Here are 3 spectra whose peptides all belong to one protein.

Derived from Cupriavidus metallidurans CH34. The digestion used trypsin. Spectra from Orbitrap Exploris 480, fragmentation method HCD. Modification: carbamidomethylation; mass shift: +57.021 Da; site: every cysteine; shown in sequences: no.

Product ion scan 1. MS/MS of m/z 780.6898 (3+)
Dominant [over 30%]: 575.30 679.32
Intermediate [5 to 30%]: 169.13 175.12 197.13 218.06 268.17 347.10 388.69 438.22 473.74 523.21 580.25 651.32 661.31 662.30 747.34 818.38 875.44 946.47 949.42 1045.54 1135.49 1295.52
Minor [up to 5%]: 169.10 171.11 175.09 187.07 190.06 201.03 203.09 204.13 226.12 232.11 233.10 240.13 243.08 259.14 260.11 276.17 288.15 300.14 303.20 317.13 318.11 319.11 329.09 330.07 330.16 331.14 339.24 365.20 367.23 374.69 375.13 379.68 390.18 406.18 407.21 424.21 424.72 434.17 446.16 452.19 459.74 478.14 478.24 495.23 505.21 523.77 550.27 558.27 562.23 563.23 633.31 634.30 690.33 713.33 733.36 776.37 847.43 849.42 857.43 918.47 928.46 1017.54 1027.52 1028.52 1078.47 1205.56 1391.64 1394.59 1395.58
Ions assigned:
mz,ion
169.10,internal-PA
169.13,internal-VP-CO
171.11,internal-VA
175.09,internal-MA-CO
175.12,y(1)
187.07,internal-GE
190.06,internal-CG-CO
197.13,internal-VP
203.09,internal-MA
218.06,internal-CG
232.11,internal-VC-CO
233.10,internal-MT
259.14,y(2)-NH3
260.11,internal-VC
268.17,internal-PVA
276.17,y(2)
288.15,y(5)²⁺
300.14,internal-PAM
317.13,internal-VCG
318.11,internal-GEM
329.09,internal-CGE-H2O
331.14,internal-AVC
347.10,internal-CGE
365.20,internal-HAGV
367.23,internal-VPVA
375.13,internal-MAGD
379.68,b(8)-H2O²⁺
388.69,b(8)²⁺
390.18,y(3)-NH3
407.21,y(3)
434.17,b(4)-H2O
438.22,b(9)²⁺
452.19,b(4)
473.74,b(10)²⁺
478.14,internal-CGEM
478.24,y(4)
505.21,b(5)-H2O
558.27,y(5)-NH3
562.23,b(6)-H2O
575.30,y(5)
580.25,b(6)
651.32,a(7)
661.31,b(7)-H2O
679.32,b(7)
690.33,y(6)
747.34,y(7)
776.37,b(8)
818.38,y(8)
857.43,b(9)-H2O
875.44,b(9)
918.47,a(10)
928.46,b(10)-H2O
946.47,b(10)
949.42,y(9)
1027.52,b(11)-H2O
1028.52,b(11)-NH3
1045.54,b(11)
1078.47,y(10)
1135.49,y(11)
1205.56,b(12)
1295.52,y(12)
1391.64,b(14)
1394.59,y(13)
Assignment: EANHAGVPVAVCGEMAGDPAMTR
Est. probability: 99%

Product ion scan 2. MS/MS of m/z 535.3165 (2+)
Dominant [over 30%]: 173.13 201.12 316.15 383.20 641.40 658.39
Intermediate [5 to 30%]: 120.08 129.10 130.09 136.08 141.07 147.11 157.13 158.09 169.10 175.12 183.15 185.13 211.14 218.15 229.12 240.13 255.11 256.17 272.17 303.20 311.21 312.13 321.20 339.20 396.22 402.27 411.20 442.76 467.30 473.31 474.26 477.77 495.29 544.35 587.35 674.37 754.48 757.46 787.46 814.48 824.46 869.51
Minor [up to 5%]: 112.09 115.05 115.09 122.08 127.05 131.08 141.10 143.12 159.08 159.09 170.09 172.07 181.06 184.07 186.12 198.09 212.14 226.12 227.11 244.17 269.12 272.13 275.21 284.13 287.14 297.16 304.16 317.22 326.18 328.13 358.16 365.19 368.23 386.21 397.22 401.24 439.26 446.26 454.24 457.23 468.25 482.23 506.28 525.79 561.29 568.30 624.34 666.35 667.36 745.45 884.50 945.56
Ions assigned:
mz,ion
129.10,y(1)-H2O
130.09,y(1)-NH3
147.11,y(1)
173.13,a(2)
201.12,b(2)
240.13,internal-PAA
256.17,internal-VGV
303.20,y(3)
316.15,b(3)
321.20,y(7)²⁺
339.20,internal-PAAV
396.22,internal-PAAVG
402.27,y(4)
439.26,internal-LDIP
473.31,y(5)
495.29,internal-PAAVGV
544.35,y(6)
641.40,y(7)
754.48,y(8)
824.46,b(9)
869.51,y(9)
Assignment: SLDIPAAVGVK
Est. probability: 99%

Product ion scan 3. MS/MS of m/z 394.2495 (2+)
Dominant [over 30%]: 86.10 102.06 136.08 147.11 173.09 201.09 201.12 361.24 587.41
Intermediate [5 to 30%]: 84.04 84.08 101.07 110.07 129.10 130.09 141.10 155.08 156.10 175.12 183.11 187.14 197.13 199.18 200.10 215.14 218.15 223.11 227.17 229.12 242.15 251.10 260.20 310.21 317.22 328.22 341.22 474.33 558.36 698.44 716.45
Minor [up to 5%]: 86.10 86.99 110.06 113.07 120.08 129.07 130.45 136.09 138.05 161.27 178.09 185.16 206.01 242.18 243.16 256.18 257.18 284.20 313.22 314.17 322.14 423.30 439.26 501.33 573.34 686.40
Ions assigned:
mz,ion
84.04,imm(E-H2O)
84.08,imm(K-NH3)
86.10,imm(L/I)
102.06,imm(E)
129.10,y(1)-H2O
130.09,y(1)-NH3
147.11,y(1)
173.09,a(2)
187.14,internal-IT-CO
197.13,internal-IT-H2O
199.18,internal-LI-CO
201.09,b(2)
215.14,internal-IT
227.17,internal-LI
260.20,y(2)
310.21,internal-LIT-H2O
314.17,b(3)
328.22,internal-LIT
361.24,y(3)
474.33,y(4)
587.41,y(5)
698.44,y(6)-H2O
716.45,y(6)
Assignment: AELITLK
Est. probability: 99%

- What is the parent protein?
  Phosphoenolpyruvate-protein phosphotransferase (ptsI, Q1LRU4).

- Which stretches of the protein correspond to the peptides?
  AELITLK (55-61), SLDIPAAVGVK (208-218), EANHAGVPVAVCGEMAGDPAMTR (506-528).

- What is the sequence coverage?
  A total of 41 of 585 residues (7%).